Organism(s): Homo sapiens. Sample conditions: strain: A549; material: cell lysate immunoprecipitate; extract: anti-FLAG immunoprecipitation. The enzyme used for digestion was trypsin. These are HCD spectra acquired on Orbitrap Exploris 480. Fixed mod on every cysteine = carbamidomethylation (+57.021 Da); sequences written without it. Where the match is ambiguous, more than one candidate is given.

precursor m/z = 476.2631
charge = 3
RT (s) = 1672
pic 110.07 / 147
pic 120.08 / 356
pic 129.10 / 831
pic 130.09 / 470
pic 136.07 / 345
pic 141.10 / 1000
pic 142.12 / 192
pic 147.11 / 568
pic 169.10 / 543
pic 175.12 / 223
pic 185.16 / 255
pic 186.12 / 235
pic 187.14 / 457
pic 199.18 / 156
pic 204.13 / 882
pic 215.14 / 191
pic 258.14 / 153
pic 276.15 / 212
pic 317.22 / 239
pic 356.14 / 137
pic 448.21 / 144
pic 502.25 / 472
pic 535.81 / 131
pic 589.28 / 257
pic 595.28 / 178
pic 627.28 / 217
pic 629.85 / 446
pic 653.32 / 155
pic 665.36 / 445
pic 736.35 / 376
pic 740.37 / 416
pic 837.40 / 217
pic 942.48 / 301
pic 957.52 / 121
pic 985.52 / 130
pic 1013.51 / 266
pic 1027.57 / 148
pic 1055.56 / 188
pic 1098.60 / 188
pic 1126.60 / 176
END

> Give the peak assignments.
y1 147.11, y2 204.13, y3 317.22, y9 957.52, y12^2 629.85, y13^2 665.36, b2 169.10, y1-H2O 129.10, y1-NH3 130.09, y2-H2O 186.12, a2 141.10

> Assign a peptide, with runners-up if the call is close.
PASTIARPNMALGK, very high